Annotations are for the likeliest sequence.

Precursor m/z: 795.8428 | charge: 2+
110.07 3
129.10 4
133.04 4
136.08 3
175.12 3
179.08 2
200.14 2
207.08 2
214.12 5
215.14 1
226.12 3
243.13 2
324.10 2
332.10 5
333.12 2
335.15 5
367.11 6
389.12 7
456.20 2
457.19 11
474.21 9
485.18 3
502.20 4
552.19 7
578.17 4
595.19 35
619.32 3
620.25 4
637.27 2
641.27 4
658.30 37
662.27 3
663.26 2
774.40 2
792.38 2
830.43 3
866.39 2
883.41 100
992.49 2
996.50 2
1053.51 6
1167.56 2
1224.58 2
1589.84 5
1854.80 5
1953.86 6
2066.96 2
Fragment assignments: y7 at 883.41 | y5 at 658.30 | b5 at 595.19 | internal C[+57.0215]GNG at 389.12 | y9 at 1053.51 | b2 at 367.11 | internal C[+57.0215]GN at 332.10 | y2 at 335.15 | imm C(cam) at 133.04 | y5-NH3 at 641.27 | b5-NH3 at 578.17 | y1 at 175.12 | imm Y at 136.08 | internal PQ at 226.12 | y11 at 1224.58 | b1 at 207.08 | y10 at 1167.56 | y8 at 996.50 | y7-NH3 at 866.39 | a1 at 179.08
Candidates:
  [+43.0058]-YC[+57.0215]GNGIPQPPEC[+57.0215]R [90%]
Theoretical neutral mass: 1589.6715 Da
Explained intensity: 70%
Bonds covered: 9 of 12
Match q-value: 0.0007
Neutral mass: 1589.671 Da
Residues whose order the peaks leave open: P7-Q8, P9-E11

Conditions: The material is from Nematostella vectensis. Protein digestion was performed with trypsin. Tandem mass spectra were obtained on Q Exactive. Fragment peaks have been charge-reduced to 1+ wherever their charge could be determined.